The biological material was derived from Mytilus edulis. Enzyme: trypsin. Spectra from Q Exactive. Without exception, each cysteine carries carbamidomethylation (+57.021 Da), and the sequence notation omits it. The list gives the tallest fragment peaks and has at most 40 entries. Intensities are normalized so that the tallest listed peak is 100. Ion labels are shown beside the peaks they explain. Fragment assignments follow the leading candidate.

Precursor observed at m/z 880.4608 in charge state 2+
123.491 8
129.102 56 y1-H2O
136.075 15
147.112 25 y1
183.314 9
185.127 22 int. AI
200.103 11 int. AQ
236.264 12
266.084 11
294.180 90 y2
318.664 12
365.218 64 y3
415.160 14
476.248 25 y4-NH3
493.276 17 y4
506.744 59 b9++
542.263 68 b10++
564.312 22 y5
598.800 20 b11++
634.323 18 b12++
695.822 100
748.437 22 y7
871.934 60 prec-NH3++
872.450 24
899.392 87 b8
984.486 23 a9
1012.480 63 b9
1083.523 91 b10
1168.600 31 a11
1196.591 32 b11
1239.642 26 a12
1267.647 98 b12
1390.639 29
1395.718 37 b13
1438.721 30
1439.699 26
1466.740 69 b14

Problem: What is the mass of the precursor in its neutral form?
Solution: From (m/z − 1.00728) × 2 we get 1758.907 Da.

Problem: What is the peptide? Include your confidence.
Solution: NRQENEGAIALAQAFK [near certain]

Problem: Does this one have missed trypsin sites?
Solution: 1 left uncut: after R2.

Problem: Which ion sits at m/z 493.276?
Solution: The peak at m/z 493.276 is the ion y4, which here means the last 4 residues (QAFK), charge 1+.

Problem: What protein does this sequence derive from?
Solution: RANGAP1 (MEDL_33489, A0A8S3SIB2), residues 230 to 245.

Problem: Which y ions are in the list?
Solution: y1, y2, y3, y4, y5 and y7.